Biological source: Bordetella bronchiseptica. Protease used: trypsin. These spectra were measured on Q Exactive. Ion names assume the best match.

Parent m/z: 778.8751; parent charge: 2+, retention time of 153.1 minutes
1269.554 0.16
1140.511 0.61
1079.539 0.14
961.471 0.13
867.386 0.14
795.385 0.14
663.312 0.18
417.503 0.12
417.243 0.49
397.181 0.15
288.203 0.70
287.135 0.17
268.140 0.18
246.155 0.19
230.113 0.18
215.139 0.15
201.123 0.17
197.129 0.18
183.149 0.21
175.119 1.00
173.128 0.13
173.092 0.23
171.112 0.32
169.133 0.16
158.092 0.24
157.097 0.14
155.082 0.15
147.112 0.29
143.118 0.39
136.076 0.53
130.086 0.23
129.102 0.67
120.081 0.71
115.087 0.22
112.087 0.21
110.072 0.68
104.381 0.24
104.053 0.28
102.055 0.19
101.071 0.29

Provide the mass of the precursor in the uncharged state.
1555.736 Da, calculated as (m/z − 1.00728) × 2.

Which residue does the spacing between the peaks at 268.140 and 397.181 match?
Observed 129.041, residue mass 129.043, matched to glutamate (E).

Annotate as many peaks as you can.
175.119: y1
288.203: y2
417.243: y3
663.312: y5
961.471: y8
268.140: b2
397.181: b3
1140.511: b10
1269.554: b11
158.092: y1-NH3
101.071: Q immonium
102.055: E immonium
104.053: M immonium
112.087: R-NH3 immonium

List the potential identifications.
- [-17.0265]-QREQAQAVMDELR (99%)

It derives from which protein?
Peptide methionine sulfoxide reductase MsrA (msrA, A0ABR4RHU4), residues 114 to 126.

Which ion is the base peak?
The m/z 175.119 peak is y1, meaning the last residue (R), charge 1+.

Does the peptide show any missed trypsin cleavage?
Missed sites: 1, after R2.

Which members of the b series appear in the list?
b2, b3, b10 and b11.